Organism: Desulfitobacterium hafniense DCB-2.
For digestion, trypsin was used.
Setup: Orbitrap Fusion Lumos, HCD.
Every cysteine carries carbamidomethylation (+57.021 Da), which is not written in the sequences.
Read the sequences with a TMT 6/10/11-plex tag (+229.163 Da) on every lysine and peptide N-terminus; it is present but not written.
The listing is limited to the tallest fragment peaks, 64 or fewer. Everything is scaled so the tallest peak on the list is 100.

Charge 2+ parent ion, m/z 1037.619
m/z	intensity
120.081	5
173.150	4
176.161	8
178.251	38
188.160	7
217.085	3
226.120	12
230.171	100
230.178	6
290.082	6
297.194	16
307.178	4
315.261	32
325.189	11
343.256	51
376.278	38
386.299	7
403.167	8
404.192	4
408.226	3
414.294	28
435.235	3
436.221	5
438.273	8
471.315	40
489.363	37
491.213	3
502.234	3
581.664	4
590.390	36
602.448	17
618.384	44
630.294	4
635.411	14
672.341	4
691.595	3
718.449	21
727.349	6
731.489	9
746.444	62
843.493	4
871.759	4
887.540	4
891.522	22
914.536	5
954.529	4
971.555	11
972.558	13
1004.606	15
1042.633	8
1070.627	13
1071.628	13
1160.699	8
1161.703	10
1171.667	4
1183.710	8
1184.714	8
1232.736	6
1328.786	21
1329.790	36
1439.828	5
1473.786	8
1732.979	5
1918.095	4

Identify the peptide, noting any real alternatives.
LAGFQPAGVICEILK - 99%

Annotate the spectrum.
cleaved tag = 230.17, b5 = 746.44, b1 = 343.26, b4 = 618.38, b3 = 471.32, y1 = 376.28, y2 = 489.36, a4 = 590.39, a1 = 315.26, b2 = 414.29, y5 = 891.52, a5 = 718.45, y10 = 1328.79, y3 = 602.45, y6 = 1004.61, b9 13C = 1071.63, b8 13C = 972.56, b9 = 1070.63, QP internal = 226.12, b8 = 971.56, PAGV internal = 325.19, y8 13C = 1161.70, y4 = 731.49, ICE internal = 403.17, y8 = 1160.70, PAGVI internal = 438.27, b10 13C = 1184.71, b10 = 1183.71, a9 = 1042.63, a2 = 386.30, CE internal = 290.08, y11-NH3 = 1439.83, b7 = 914.54, imm(F) = 120.08, b8-NH3 = 954.53, AGFQ internal = 404.19, b6 = 843.49, VICE internal = 502.23

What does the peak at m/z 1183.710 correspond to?
m/z 1183.710: b10, the first 10 residues (LAGFQPAGVI), charge 1+.

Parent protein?
Riboflavin biosynthesis protein RibBA (ribBA, B8FXB5), residues 154 to 168.

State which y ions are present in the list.
y1, y2, y3, y4, y5, y6, y8 and y10.

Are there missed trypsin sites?
No missed sites.